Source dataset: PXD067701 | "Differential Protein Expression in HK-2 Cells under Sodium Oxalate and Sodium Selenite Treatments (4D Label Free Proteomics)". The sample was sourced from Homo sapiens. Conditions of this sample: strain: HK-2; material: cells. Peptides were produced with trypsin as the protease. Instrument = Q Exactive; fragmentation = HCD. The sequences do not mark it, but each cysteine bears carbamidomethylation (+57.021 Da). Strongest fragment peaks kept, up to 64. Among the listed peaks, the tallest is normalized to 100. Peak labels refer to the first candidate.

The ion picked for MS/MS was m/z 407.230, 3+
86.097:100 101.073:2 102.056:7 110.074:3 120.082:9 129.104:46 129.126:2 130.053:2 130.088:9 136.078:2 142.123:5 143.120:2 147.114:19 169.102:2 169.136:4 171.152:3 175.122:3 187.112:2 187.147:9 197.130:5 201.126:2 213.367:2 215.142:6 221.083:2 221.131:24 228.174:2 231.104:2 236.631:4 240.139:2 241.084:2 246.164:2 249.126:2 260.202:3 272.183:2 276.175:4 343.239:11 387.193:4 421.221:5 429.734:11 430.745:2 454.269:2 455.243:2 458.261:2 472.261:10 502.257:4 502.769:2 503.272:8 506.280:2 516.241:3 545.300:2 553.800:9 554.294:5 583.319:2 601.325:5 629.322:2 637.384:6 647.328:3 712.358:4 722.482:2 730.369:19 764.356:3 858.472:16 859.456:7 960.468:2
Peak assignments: 147.114 is y1 +K, 343.239 is y3 +PV, 601.325 is y5 +EE, 730.369 is y6 +E, 858.472 is y7 +K, 429.734 is y7^2, 503.272 is y8^2 +F, 553.800 is y9^2 +T, 215.142 is b2 +IT, 129.104 is y1-18, 130.088 is y1-17, 228.174 is y2-18, 454.269 is y4-18, 583.319 is y5-18, 712.358 is y6-18, 421.221 is y7-17^2, 197.130 is b2-18, 187.147 is a2, 221.131 is int TF-28, 249.126 is int TF, 276.175 is int FK, 387.193 is int KEE, 86.097 is imm(L/I), 102.056 is imm(E), 120.082 is imm(F)
Putative IDs:
* ITFKEEEPVK	high
Modified residues: none
Formula: C56H90N12O18
Bonds covered: 7 of 9
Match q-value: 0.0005
Neutral mass: 1218.668 Da
Residues whose order the peaks leave open: P8-V9